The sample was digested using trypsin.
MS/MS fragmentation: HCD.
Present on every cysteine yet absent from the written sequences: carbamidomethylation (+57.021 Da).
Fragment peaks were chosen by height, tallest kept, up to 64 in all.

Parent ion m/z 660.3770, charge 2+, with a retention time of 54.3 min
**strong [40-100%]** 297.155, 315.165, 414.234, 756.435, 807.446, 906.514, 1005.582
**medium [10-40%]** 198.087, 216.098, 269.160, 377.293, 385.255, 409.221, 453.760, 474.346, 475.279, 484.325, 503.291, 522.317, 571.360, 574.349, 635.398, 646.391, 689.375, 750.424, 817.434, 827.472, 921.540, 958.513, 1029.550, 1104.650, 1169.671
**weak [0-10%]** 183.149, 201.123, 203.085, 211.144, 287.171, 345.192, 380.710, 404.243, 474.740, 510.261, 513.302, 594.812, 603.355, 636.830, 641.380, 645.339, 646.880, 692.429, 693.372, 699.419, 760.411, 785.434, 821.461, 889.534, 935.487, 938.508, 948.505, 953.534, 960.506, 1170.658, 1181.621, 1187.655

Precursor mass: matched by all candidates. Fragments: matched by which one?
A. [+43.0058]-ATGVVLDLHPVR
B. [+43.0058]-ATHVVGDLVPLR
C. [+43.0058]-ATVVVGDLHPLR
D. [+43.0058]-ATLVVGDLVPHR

Answer: C

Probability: 99%
Interpreted peaks:
- y8, 906.514
- y7, 807.446
- b3, 315.165
- y9, 1005.582
- b3-H2O, 297.155
- b4, 414.234
- y3, 385.255
- b2, 216.098
- y5, 635.398
- b2-H2O, 198.087
- y4, 522.317
- y6, 750.424
- y8++, 453.760
- y10, 1104.650
- y9++, 503.291
- a3, 287.171
- y11++, 603.355
- b5, 513.302
- int PL-CO, 183.149
- b9, 935.487
- int PL, 211.144
- int TV, 201.123